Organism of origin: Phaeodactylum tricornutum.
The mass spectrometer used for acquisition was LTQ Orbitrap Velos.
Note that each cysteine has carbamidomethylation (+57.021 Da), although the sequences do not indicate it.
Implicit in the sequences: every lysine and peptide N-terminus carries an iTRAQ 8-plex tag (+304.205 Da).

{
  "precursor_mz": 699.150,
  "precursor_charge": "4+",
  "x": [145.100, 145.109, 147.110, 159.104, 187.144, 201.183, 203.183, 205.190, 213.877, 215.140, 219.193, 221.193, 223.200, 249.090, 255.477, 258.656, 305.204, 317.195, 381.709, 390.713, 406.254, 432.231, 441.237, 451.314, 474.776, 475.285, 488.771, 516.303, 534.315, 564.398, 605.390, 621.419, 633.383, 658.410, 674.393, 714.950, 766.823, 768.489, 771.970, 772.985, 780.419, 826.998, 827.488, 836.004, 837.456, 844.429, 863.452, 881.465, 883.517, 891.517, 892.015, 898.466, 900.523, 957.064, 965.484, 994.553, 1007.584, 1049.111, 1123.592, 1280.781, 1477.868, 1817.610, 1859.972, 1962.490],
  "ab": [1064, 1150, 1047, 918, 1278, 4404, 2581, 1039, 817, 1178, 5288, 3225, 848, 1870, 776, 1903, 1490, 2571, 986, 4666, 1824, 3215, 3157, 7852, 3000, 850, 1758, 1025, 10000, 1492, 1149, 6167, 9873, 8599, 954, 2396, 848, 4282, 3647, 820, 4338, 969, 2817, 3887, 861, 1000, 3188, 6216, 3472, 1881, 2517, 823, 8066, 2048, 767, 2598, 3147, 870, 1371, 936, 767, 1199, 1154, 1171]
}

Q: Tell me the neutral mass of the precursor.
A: In daltons, 2792.571, from (m/z − 1.00728) × 4.

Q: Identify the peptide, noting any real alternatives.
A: TQVM[Oxidation]TLEQNIKDFGLK
Probability correct: 0.99

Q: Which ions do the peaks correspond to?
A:
451.314 y1
564.398 y2
621.419 y3
768.489 y4
883.517 y5
658.410 y6²⁺
714.950 y7²⁺
771.970 y8²⁺
836.004 y9²⁺
900.523 y10²⁺
957.064 y11²⁺
1007.584 y12²⁺
406.254 b1
534.315 b2
633.383 b3
780.419 b4
881.465 b5
994.553 b6
1123.592 b7
826.998 y9-H2O²⁺
827.488 y9-NH3²⁺
891.517 y10-H2O²⁺
892.015 y10-NH3²⁺
516.303 b2-H2O
863.452 b5-H2O
605.390 a3
187.144 TL-CO internal
215.140 TL internal
249.090 M[Oxidation]T internal

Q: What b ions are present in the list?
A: b1, b2, b3, b4, b5, b6 and b7.

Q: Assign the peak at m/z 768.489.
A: m/z 768.489 = y4; the last 4 residues (FGLK), charge 1+.